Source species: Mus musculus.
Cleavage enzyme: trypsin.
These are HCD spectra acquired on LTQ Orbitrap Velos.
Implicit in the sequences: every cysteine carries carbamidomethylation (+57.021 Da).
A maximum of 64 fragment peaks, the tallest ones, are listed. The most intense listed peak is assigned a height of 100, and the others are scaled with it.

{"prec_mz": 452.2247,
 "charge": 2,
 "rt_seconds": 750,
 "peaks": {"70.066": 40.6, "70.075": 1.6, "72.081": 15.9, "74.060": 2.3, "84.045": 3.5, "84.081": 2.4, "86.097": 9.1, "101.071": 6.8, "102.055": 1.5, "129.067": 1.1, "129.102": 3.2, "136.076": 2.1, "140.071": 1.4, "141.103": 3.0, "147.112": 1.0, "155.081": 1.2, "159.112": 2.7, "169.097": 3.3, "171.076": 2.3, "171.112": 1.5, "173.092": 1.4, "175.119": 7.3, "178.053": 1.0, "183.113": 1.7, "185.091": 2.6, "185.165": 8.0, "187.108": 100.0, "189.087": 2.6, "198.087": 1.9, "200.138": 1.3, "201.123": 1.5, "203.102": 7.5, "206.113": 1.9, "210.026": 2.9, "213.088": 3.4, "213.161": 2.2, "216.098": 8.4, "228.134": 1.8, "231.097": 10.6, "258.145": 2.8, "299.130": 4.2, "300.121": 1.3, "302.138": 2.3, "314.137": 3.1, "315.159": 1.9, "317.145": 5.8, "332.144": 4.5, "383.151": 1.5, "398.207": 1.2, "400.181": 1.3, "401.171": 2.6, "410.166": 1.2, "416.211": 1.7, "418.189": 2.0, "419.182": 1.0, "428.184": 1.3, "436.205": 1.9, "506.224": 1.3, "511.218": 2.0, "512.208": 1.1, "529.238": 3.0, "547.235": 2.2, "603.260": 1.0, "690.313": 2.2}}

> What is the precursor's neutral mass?
Using (m/z − 1.00728) × 2, the mass is 902.435 Da.

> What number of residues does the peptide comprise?
It contains 9 residues.

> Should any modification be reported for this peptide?
No.

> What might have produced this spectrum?
TETSQVAPA
Probability correct: 99%

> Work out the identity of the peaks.
70.07: immonium P
72.08: immonium V
74.06: a1
84.05: immonium E-18
101.07: immonium Q
102.06: immonium E
169.10: y2-18
171.08: int. TS-18
171.11: int. VA
187.11: y2
189.09: int. TS
198.09: int. SQ-18
200.14: int. QV-28
203.10: a2
213.09: b2-18
216.10: int. SQ
228.13: int. QV
231.10: b2
258.15: y3
314.14: b3-18
317.15: int. TSQ
332.14: b3
416.21: int. TSQV
547.24: b5